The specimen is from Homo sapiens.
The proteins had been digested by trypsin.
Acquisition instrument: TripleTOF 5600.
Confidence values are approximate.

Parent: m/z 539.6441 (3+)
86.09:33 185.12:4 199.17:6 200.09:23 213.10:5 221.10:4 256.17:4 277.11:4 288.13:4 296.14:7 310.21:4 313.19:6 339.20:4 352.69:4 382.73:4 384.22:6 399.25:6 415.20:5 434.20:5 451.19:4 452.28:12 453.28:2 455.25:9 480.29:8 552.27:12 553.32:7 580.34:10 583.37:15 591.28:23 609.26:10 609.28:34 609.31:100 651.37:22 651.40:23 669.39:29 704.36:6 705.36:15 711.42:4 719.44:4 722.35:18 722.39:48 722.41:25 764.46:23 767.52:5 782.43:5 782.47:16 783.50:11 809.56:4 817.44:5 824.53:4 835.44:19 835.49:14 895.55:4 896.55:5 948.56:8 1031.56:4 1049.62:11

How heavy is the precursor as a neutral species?
First m/z − 1.00728, then × 3: 1615.910 Da.

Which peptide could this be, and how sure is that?
AQLAAITLIIGTFER (99%)

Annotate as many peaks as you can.
LAA internal 256.17
y5-H2O^2 296.14
b3 313.19
y6-H2O^2 352.69
b4 384.22
y3-NH3 434.20
y4 552.27
y5-H2O 591.28
y5 609.31
b7-H2O 651.37
b7 669.39
y6-H2O 704.36
y6-NH3 705.36
y6 722.39
b8-H2O 764.46
b8 782.47
y7-H2O 817.44
b9 895.55
b9+i 896.55
y8 948.56
y9 1049.62

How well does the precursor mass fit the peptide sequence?
Theory gives m/z 539.6505; the error is then -11.9 ppm.

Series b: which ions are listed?
b3, b4, b7, b8 and b9.

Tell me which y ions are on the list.
y4, y5, y6, y8 and y9.

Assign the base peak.
The ion observed at m/z 609.31 is y5. It represents the last 5 residues (GTFER), charge 1+.